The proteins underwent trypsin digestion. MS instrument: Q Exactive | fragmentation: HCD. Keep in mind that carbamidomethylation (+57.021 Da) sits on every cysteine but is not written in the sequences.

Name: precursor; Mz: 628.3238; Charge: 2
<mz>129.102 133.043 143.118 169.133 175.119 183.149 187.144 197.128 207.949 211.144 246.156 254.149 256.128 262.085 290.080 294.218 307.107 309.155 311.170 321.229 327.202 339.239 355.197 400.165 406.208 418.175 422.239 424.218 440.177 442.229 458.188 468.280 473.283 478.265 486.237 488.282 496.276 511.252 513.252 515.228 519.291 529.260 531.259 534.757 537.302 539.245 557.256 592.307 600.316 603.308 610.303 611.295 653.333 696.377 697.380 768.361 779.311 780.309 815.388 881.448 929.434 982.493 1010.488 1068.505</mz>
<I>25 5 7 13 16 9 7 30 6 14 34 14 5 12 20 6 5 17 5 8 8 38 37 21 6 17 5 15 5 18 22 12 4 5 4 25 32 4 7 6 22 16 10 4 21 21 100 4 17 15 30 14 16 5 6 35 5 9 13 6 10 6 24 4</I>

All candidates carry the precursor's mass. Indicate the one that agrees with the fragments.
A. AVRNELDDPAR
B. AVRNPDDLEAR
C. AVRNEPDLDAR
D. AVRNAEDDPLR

AVRNPDDLEAR, labeled B. b and y ions matched in the spectrum: 5 for A, 10 for B, 5 for C and 3 for D.

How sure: 99%
Labelled peaks:
mz,ion
143.118,a2+
175.119,y1+
246.156,y2+
488.282,y4+
534.757,y9-NH3++
603.308,y5+
653.333,b6+
768.361,b7+
815.388,y7+
881.448,b8+
929.434,y8+
982.493,a9+
1010.488,b9+
1068.505,y9-NH3+